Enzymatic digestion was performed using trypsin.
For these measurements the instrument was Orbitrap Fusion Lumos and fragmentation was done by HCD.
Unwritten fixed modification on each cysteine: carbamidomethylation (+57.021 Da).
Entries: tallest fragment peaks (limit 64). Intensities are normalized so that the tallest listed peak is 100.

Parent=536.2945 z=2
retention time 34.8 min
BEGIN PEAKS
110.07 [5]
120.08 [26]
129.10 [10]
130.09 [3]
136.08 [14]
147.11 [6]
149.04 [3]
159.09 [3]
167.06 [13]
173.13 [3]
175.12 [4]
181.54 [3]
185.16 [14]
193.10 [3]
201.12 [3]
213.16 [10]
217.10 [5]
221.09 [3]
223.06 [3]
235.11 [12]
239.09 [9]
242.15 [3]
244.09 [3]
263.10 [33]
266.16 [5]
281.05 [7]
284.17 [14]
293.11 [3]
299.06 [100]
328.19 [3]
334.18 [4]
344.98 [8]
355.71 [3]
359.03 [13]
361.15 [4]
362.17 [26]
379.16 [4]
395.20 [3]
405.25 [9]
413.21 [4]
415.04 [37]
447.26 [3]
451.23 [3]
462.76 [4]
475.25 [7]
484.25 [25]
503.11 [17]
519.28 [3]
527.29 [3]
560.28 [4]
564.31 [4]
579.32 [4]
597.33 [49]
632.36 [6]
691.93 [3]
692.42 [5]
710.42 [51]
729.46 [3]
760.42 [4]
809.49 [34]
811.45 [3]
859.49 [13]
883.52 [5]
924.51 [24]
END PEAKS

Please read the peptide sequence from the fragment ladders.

Neutral mass 1070.574 Da (precursor m/z 536.2945, 2+).

y ladder, starting at 19.018 for water plus a proton, read from the C-terminus:
y1 147.11: +128.09 = K
y2 284.17: +137.06 = H
y3 413.21: +129.04 = E
y4 484.25: +71.04 = A
y5 597.33: +113.08 = L/I
y6 710.42: +113.09 = L/I
y7 809.49: +99.07 = V
y8 924.51: +115.02 = D
From the last y ion to the whole peptide (MH+): 147.07 = F

b ions, from the N-terminus, starting at a proton (1.007):
b2 263.10: +262.09 = a gap that could be D + F, or M + M
b3 362.17: +99.07 = V
b4 475.25: +113.08 = L/I

The match is FDVLLAEHK (calculated mass 1070.576 Da). Note that the steps do not separate L from I.

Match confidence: 0.99
Peak identities: immonium H 110.07; immonium F 120.08; y1-H2O 129.10; y1-NH3 130.09; y1 147.11; int VL-CO 185.16; int VL 213.16; a2 235.11; b2 263.10; y2-H2O 266.16; y2 284.17; int DVL 328.19; a3 334.18; y6 2+ 355.71; b3 362.17; y3-H2O 395.20; y7 2+ 405.25; y3 413.21; a4 447.26; int LAEH 451.23; y8 2+ 462.76; b4 475.25; y4 484.25; p-H2O 2+ 527.29; y5-H2O 579.32; y5 597.33; y6 710.42; y7 809.49; y8 924.51